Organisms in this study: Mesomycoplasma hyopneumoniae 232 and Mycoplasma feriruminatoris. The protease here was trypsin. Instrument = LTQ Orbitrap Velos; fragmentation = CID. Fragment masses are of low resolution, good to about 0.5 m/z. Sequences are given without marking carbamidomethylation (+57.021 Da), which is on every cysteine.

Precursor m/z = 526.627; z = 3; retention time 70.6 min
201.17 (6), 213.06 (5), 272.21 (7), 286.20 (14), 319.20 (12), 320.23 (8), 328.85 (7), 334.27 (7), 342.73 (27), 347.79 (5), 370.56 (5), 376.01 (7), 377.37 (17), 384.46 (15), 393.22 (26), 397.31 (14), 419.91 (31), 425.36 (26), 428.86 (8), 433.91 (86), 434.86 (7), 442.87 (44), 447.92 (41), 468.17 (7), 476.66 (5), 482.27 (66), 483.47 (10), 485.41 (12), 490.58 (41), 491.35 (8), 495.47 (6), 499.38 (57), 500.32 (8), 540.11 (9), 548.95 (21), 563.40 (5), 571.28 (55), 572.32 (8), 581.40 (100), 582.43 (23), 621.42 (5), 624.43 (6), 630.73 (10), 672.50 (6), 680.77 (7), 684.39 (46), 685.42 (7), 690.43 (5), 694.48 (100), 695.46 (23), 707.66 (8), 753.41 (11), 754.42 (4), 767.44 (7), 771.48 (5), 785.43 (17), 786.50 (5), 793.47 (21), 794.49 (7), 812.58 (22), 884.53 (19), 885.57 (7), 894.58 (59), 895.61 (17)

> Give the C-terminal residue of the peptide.
Lysine, symbol K.

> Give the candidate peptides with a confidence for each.
DRNNAITVLVYTAK [99%]

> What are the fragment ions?
y2-NH3 at 201.17 | b2 at 272.21 | b5 2+ at 286.20 | y3 at 319.20 | b6 2+ at 342.73 | y6 2+ at 347.79 | b7-H2O 2+ at 384.46 | b7 2+ at 393.22 | y7 2+ at 397.31 | b8-H2O 2+ at 433.91 | b8 2+ at 442.87 | y8 2+ at 447.92 | y4 at 482.27 | y4 M+1 at 483.47 | b9 2+ at 499.38 | y10 2+ or b10-H2O 2+ at 540.11 | b10 2+ at 548.95 | y5-H2O at 563.40 | b5 at 571.28 | b5 M+1 at 572.32 | y5 at 581.40 | y5 M+1 at 582.43 | b11-H2O 2+ at 621.42 | b11 2+ at 630.73 | b6 at 684.39 | b6 M+1 at 685.42 | y6 at 694.48 | y6 M+1 at 695.46 | b13-H2O 2+ at 707.66 | b7-H2O at 767.44 | b7 at 785.43 | b7 M+1 at 786.50 | y7 at 793.47 | y7 M+1 at 794.49 | b8 at 884.53 | b8 M+1 at 885.57 | y8 at 894.58 | y8 M+1 at 895.61

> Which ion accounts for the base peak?
Identity of m/z 694.48: y6 - the last 6 residues (LVYTAK), charge 1+.

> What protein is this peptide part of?
Small ribosomal subunit protein uS3 (rpsC, Q601K8, Mesomycoplasma hyopneumoniae), residues 60 to 73.

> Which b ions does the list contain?
b2, b5, b6, b7, b8, b9, b10 and b11.